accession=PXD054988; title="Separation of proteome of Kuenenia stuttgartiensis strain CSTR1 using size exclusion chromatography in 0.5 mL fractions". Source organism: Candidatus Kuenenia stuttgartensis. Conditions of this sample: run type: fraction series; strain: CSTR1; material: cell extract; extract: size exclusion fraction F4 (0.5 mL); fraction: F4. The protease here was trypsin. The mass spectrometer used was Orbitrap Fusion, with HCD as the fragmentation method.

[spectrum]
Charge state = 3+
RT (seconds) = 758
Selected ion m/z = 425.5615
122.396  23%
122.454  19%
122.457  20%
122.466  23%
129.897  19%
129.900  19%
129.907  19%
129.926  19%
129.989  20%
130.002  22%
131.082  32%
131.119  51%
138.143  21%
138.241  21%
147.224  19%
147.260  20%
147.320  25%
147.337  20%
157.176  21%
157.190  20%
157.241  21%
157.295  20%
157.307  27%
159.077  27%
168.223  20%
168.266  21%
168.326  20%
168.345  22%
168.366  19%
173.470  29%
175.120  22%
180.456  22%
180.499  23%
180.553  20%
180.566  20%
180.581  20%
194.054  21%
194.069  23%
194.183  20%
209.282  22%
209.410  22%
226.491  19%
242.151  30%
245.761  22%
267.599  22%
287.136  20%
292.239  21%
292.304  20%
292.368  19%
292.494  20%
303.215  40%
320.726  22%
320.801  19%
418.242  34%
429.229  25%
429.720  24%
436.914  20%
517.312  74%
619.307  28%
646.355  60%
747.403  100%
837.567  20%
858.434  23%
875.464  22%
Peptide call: LQSAQTEVDRK, 0.99
Modifications: none; Elemental formula: C52H91N17O20; Calculated mass: 1273.6626 Da; Precursor mass error: +0.0 ppm; Matched intensity: 28%; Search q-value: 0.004; Taxon: Kuenenia stuttgartiensis; Measured neutral mass: 1273.663 Da
Peak assignments: b2 = 242.151 | int. QSA = 287.136 | y2 = 303.215 | y3 = 418.242 | y7-H2O++ = 429.229 | y7-NH3++ = 429.720 | y4 = 517.312 | y5 = 646.355 | y6 = 747.403 | y7-NH3 = 858.434 | y7 = 875.464